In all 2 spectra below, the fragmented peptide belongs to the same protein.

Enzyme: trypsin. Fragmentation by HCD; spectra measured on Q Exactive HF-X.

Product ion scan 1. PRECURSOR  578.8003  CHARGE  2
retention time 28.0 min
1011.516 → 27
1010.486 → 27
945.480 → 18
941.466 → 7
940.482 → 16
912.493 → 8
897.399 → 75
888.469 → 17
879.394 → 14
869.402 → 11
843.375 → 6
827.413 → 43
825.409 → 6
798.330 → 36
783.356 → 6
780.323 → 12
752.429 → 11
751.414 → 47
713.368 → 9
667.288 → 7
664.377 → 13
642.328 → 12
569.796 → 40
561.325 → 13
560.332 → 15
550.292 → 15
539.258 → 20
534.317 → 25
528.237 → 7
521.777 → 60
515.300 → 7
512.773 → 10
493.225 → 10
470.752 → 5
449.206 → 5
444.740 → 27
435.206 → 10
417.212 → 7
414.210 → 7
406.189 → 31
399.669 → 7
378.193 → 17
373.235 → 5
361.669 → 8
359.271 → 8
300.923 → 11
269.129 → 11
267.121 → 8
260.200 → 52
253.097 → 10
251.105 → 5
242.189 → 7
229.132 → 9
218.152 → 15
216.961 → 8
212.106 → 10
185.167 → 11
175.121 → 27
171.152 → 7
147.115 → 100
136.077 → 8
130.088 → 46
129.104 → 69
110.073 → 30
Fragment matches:
110.073 imm(H)
129.104 y1-H2O
130.088 y1-NH3
147.115 y1
212.106 b3
242.189 y2-H2O
260.200 y2
269.129 b4
359.271 y3
378.193 a5
399.669 b9(2+)
406.189 b5
444.740 y8(2+)
449.206 b10(2+)
493.225 b6
512.773 y10-H2O(2+)
521.777 y10(2+)
550.292 y11(2+)
569.796 precursor-H2O(2+)
664.377 y6
667.288 b8
751.414 y7
780.323 b9-H2O
798.330 b9
869.402 a10
879.394 b10-H2O
888.469 y8
897.399 b10
1010.486 b11
Ranked matches:
1. GGPGHSSSMVIK, probability 99%

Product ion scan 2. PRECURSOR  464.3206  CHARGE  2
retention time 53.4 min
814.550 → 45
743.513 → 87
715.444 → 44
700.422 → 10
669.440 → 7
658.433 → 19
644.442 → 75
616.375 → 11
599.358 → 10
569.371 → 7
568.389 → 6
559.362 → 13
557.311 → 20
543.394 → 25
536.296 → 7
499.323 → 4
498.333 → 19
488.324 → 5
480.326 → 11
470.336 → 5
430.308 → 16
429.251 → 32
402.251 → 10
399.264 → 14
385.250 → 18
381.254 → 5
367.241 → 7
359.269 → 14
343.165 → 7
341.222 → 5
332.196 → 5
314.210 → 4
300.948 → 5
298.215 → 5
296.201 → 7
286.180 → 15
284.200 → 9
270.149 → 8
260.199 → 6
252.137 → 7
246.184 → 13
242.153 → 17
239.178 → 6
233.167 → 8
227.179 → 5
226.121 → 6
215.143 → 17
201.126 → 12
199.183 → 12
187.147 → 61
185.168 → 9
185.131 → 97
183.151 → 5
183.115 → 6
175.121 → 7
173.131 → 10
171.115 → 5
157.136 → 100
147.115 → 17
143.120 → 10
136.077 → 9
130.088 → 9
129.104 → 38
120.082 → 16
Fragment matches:
129.104 y1-H2O
130.088 y1-NH3
143.120 internal AV-CO
147.115 y1
157.136 a2
171.115 internal AV
173.131 internal VT-CO
183.115 internal VT-H2O
185.131 b2
187.147 internal TL-CO
201.126 internal VT
215.143 internal TL
246.184 y2
284.200 b3
286.180 internal TLA
298.215 internal LAL
314.210 y6-NH3(2+)
359.269 y3
367.241 b4-H2O
385.250 b4
399.264 y8-NH3(2+)
430.308 y4
470.336 a5
480.326 b5-H2O
498.333 b5
543.394 y5
569.371 b6
644.442 y6
743.513 y7
814.550 y8
Ranked matches:
1. LAVTLALVK, probability 99%
Probable second peptide in the scan: VKNLILLGLPGAGK, charge 3, m/z 464.98; its peaks: y4 332.196, y5 429.251, b5 568.389, y7 599.358

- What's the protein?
  Ferredoxin--NADP reductase (KII88_02190, A0AB35FYE9, Leuconostoc gelidum).

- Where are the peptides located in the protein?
  LAVTLALVK (220-228), GGPGHSSSMVIK (320-331).

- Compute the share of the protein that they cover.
  Sequence coverage: 21/336 residues, 6%.